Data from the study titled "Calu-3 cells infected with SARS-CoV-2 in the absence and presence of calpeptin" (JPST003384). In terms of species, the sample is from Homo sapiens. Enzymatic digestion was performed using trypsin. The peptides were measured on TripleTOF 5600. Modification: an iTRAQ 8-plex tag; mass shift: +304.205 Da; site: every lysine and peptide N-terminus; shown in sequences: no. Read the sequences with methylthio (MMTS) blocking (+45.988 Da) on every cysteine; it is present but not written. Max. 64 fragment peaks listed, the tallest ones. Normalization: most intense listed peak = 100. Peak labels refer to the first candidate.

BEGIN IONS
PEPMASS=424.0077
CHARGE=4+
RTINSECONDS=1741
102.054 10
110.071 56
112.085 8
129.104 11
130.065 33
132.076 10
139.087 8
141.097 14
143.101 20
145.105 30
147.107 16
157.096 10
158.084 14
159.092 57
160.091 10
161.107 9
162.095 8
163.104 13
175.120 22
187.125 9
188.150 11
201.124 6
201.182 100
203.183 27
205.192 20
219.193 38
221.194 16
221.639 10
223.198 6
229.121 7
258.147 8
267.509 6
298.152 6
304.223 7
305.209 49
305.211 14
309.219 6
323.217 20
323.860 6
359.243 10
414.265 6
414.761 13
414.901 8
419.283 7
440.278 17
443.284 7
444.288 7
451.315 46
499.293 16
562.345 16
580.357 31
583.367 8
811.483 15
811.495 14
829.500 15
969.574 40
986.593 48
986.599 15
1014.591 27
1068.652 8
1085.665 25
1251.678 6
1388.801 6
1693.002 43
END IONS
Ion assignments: 451.315 (y1+ +K); 580.357 (y2+ +E); 414.761 (b5++); 1014.591 (b6+ +W); 414.901 (b8+++ +VE); 562.345 (y2-H2O+); 811.483 (b5-NH3+); 499.293 (b6-NH3++); 986.593 (a6+); 1693.002 (precursor+); 102.054 (immonium E); 112.085 (immonium R-NH3); 159.092 (immonium W); 305.211 (whole tag)
Call: RRPGGWVEK (highly likely)
Error: -1.6 ppm
Explained intensity: 30%
Backbone bonds with an ion: 4 of 8
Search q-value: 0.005
From protein: Sodium/potassium-transporting ATPase subunit alpha-1 (ATP1A1, P05023)
Species: Homo sapiens
Residues the ladder does not order: R1-G5